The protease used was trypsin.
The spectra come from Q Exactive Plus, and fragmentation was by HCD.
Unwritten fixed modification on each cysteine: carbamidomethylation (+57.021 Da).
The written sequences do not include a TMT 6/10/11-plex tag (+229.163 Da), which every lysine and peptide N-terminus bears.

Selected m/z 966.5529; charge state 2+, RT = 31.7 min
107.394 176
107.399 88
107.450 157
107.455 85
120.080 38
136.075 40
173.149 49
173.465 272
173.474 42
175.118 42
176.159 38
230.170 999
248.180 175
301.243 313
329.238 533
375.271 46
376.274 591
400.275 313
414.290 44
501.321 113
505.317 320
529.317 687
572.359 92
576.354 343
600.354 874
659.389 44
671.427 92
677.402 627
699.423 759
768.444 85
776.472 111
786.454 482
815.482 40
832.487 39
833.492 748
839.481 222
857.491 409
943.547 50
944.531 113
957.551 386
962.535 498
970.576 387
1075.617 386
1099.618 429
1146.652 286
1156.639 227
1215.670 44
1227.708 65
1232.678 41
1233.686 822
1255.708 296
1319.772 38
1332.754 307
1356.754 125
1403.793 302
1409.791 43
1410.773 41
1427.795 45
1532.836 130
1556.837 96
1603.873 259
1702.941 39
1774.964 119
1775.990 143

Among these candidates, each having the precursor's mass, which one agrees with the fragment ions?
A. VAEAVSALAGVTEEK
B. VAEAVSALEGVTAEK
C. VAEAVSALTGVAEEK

Choice B (VAEAVSALEGVTAEK).

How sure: 99%
Peak identities: 376.274 = y1, 505.317 = y2, 576.354 = y3, 677.402 = y4, 776.472 = y5, 833.492 = y6, 962.535 = y7, 1075.617 = y8, 1146.652 = y9, 1233.686 = y10, 1332.754 = y11, 1403.793 = y12, 1532.836 = y13, 1603.873 = y14, 329.238 = b1, 400.275 = b2, 529.317 = b3, 600.354 = b4, 699.423 = b5, 786.454 = b6, 857.491 = b7, 970.576 = b8, 1099.618 = b9, 1156.639 = b10, 1255.708 = b11, 1356.754 = b12, 1427.795 = b13, 1556.837 = b14, 659.389 = y4-H2O, 815.482 = y6-H2O, 944.531 = y7-H2O, 1215.670 = y10-H2O, 768.444 = b6-H2O, 839.481 = b7-H2O, 1409.791 = b13-H2O, 301.243 = a1, 501.321 = a3, 572.359 = a4, 671.427 = a5, 1227.708 = a11, 957.551 = precursor-H2O++, 230.170 = whole tag